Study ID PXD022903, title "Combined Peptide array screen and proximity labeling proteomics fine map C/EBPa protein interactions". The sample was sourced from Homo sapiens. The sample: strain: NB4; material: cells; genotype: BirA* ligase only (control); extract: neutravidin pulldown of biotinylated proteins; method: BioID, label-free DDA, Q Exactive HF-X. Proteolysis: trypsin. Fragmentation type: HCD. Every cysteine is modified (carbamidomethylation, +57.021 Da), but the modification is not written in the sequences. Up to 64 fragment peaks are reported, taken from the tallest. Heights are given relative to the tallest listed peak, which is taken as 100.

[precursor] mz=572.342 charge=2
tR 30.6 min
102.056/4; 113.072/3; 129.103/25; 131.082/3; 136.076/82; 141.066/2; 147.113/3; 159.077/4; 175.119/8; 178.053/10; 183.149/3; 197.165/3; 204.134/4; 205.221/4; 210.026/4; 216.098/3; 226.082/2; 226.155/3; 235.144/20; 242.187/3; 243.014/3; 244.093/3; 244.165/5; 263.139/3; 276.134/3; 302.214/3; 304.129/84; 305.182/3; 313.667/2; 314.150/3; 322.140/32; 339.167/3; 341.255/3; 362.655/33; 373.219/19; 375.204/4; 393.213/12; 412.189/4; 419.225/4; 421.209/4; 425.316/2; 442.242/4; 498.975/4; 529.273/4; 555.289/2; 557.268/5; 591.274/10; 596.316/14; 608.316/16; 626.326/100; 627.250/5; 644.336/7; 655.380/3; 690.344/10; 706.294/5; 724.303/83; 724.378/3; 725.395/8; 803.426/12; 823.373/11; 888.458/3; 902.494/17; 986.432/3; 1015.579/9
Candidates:
- KLVLVGDGGTGK | 90%
Modifications: none
Molecular formula: C50H90N14O16
Explained intensity: 15%
Bonds covered: 9 of 11
Taxon: Homo sapiens
Observed mass: 1142.669 Da
Termini: one end was not made by the enzyme
Residues whose order the peaks leave open: G6-D7
Identified fragments:
* 147.113 = y1
* 204.134 = y2
* 305.182 = y3
* 419.225 = y5
* 591.274 = y7
* 690.344 = y8
* 803.426 = y9
* 902.494 = y10
* 1015.579 = y11
* 242.187 = b2
* 341.255 = b3
* 129.103 = y1-H2O
* 393.213 = y9-H2O++